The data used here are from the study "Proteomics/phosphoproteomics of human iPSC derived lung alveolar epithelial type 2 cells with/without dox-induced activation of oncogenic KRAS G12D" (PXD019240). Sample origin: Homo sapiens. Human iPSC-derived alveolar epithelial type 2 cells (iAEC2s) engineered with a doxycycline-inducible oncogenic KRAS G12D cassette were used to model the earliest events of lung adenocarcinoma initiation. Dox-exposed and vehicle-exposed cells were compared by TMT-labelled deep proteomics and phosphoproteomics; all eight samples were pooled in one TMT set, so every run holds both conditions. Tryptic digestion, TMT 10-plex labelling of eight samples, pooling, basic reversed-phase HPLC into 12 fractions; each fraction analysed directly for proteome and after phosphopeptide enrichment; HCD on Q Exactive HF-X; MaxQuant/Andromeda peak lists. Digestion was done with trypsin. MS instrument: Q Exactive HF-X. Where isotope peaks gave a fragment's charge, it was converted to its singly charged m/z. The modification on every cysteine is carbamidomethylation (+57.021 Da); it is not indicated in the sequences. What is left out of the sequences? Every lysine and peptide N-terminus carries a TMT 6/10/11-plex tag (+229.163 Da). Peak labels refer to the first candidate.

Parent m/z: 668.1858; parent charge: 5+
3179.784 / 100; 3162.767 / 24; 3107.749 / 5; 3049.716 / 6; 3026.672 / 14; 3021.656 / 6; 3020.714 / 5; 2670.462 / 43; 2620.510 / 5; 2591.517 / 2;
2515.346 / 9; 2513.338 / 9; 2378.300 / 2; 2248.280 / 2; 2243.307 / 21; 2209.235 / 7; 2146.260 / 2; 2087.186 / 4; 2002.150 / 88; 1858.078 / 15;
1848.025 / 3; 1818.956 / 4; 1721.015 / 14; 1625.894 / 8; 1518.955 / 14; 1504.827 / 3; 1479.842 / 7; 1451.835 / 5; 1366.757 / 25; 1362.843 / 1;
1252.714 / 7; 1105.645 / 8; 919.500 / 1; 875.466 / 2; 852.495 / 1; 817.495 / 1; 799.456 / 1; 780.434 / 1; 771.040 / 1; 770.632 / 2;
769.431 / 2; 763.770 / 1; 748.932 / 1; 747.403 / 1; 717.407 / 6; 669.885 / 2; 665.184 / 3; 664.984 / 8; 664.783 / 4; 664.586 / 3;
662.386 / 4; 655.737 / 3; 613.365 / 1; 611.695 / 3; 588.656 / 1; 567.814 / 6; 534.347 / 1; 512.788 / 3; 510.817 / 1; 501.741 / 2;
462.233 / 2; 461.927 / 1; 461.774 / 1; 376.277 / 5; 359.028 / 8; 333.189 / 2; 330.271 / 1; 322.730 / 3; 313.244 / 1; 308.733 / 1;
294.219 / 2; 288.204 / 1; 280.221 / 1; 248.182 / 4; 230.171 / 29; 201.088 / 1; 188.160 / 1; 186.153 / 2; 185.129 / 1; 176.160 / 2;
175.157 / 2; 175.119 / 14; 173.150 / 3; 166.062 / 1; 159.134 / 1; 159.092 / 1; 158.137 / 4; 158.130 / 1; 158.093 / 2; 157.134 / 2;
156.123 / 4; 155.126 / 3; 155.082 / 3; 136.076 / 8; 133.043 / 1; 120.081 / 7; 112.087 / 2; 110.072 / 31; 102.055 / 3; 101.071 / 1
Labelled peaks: immonium Q 101.071; immonium H 110.072; immonium R-NH3 112.087; immonium F 120.081; immonium Y 136.076; y1-NH3 158.093; y1 175.119; cleaved tag 230.171; y2 288.204; b1++ 294.219; b2++ 322.730; prec-H2O^5 664.586; prec-NH3^5 664.783; prec-NH3^5 13C 664.984; prec-NH3^5 13C2 665.184; y6 717.407; y16+++ 763.770; y10++ 817.495; y11-NH3++ 852.495; b7 1105.645; b8 1252.714; b9 1366.757; b19++ 1451.835; b10 1479.842; y9 1518.955; y11 1721.015; b13 1818.956; y12 1858.078; b16 2620.510; b20 3049.716
Best hit: KGPSGYGFNLHSDKSKPGQFIR (prob. 99%)
Modifications: only the fixed ones
Formula: C141[13C]16H246N36[15N]4O39
Precursor mass error: +0.4 ppm
Share of listed intensity explained: 34%
Species: Homo sapiens
Observed mass: 3335.893 Da
Stretches of unproven order: P3-Y6, K14-K16, P17-Q19